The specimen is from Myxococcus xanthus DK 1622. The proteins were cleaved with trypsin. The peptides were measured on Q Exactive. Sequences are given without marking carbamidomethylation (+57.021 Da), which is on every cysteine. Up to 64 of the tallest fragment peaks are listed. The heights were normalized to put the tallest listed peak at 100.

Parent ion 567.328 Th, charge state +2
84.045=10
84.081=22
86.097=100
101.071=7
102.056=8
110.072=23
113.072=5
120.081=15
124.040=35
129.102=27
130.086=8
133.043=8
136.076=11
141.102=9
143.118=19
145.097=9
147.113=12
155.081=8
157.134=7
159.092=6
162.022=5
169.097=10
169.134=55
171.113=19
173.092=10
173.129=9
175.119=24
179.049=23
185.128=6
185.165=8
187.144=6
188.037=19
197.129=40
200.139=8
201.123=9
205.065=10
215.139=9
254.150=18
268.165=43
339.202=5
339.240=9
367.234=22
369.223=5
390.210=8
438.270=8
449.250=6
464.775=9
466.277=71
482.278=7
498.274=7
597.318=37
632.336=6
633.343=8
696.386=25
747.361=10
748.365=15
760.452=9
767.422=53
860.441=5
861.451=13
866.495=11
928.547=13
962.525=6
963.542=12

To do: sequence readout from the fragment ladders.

Precursor m/z 567.328 at 2+ works out to 1132.641 Da neutral mass.

Reading from the C-terminal end, the y series starts at water plus a proton (19.018):
y1 175.119: +156.101 = R
y3 369.223: +194.104 = perhaps P + P
y4 466.277: +97.054 = P
y5 597.318: +131.041 = M
y6 696.386: +99.068 = V
y7 767.422: +71.036 = A
y8 866.495: +99.073 = V
y9 963.542: +97.047 = P
Step from the final y ion to the whole peptide (MH+): 170.11 = a gap that could be A + V, or G + L/I

b series, reading in from the N-terminus, initial value a proton (1.007):
b2 171.113: +170.106 = a gap that could be A + V, or G + L/I
b3 268.165: +97.052 = P
b4 367.234: +99.069 = V
b5 438.270: +71.036 = A

The steps fix (170.106 Da)PVAVMP(194.104 Da)R, where a mass stands for residues that they leave open.

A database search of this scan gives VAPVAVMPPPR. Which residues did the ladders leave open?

- VA: calculated 170.106, observed 170.106
- PP: calculated 194.106, observed 194.104
Its calculated mass is 1132.643 Da, and the precursor gives 1132.641.

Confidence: 99%
Assigned peaks:
143.12	a2
171.11	b2
175.12	y1
268.17	b3
339.20	int. APVA
339.24	a4
367.23	b4
369.22	y3
438.27	b5
449.25	y4-NH3
466.28	y4
482.28	y9++
498.27	int. PVAVM
597.32	y5
696.39	y6
767.42	y7
866.50	y8
963.54	y9